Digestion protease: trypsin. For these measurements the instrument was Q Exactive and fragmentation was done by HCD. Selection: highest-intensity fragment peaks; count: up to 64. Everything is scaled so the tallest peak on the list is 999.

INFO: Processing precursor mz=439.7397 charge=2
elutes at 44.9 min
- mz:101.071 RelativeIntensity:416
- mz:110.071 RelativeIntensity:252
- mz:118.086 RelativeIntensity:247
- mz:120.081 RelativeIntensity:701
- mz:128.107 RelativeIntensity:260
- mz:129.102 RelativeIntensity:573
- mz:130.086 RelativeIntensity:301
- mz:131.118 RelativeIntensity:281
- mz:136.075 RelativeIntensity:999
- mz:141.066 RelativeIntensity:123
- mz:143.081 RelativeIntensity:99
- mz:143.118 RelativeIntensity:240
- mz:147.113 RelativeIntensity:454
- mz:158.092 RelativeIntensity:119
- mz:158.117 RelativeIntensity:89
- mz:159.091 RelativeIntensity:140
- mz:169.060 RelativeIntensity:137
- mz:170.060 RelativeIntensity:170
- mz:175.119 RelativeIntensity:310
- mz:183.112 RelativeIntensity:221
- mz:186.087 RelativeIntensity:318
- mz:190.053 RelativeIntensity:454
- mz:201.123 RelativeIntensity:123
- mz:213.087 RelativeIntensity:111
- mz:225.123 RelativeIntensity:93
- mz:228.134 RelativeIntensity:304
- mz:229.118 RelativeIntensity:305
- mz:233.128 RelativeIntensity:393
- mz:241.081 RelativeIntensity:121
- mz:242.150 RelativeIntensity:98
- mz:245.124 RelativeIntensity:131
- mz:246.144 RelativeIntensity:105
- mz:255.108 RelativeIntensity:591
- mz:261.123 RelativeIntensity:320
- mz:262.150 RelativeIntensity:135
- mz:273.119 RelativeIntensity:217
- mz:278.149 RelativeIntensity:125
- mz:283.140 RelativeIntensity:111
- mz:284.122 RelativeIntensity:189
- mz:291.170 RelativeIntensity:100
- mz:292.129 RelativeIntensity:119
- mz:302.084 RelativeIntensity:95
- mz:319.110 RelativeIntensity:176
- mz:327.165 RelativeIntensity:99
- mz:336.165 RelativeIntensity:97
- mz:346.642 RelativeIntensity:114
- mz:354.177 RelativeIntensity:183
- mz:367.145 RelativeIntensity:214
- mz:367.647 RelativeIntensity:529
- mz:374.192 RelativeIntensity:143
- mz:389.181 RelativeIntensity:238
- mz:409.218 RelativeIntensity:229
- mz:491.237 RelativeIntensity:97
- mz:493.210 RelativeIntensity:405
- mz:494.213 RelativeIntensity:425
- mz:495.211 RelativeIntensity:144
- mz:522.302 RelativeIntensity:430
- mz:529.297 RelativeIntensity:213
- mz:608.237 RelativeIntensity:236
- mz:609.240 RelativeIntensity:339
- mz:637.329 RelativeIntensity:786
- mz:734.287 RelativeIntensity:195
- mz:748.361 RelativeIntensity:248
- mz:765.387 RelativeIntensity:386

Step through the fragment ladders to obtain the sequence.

The precursor, m/z 439.7397 with charge state 2+, has neutral mass 877.465 Da.

y series from the C-terminal end, starting value H2O + H+ (19.018):
y1 175.119: +156.101 = R
y2 262.150: +87.031 = S
y4 522.302: +260.152 = maybe F + L/I; order not shown
y5 637.329: +115.027 = D
y6 765.387: +128.058 = Q
MH+ - last y ion: 113.09 = L/I

The steps fix LQD<gap 260.152>SR, where a mass stands for residues that they leave open. Leu and Ile weigh the same, so both are written L.

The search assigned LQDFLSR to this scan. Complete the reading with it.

260.152 Da is FL, whose residues add up to 260.152.
Whole peptide: calculated 877.466 Da, measured 877.465.

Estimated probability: 98%
Ion assignments: 637.329: y(5), 120.081: imm. F, 522.302: y(4), 101.071: imm. Q, 765.387: y(6), 175.119: y(1), 748.361: y(6)-NH3, 374.192: y(6)-H2O 2+, 262.150: y(2), 245.124: y(2)-NH3, 158.092: y(1)-NH3, 242.150: b(2), 225.123: b(2)-NH3